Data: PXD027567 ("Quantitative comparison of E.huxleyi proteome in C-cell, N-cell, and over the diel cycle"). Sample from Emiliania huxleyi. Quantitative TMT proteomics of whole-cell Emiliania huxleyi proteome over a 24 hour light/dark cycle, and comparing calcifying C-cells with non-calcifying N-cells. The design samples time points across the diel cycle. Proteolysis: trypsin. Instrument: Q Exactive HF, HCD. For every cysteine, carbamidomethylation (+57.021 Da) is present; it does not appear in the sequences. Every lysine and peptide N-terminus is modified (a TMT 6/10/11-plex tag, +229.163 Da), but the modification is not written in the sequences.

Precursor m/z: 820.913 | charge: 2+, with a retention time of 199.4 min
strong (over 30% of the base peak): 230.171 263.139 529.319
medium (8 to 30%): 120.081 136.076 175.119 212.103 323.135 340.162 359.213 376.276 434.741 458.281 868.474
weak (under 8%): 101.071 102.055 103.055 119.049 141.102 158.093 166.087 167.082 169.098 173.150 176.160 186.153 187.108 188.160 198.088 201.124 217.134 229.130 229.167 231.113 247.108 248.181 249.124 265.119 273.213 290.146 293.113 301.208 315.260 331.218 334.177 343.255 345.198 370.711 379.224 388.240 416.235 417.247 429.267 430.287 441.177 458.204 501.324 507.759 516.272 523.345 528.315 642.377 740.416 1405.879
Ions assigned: 101.071 immonium Q; 102.055 immonium E; 120.081 immonium F; 136.076 immonium Y; 141.102 internal AP-CO; 166.087 y1; 169.098 internal AP; 212.103 internal PN; 230.171 intact tag; 263.139 y2; 265.119 internal YE-CO; 293.113 internal YE; 331.218 a1; 334.177 y3; 340.162 internal PNQ; 359.213 b1; 430.287 a2; 458.281 b2; 501.324 a3; 529.319 b3; 740.416 b5; 868.474 b6
Leading candidate: EVAPNQYEFAPF
Assignment confidence: 0.99
Modifications: only the fixed ones | Formula: C75[13C]4H110N15[15N]O22 | Theoretical neutral mass: 1639.8085 Da | Share of listed intensity explained: 71% | Neutral mass: 1639.811 Da | Cleavage: one end was not made by the enzyme | Residues whose order the peaks leave open: P4-N5, Y7-F9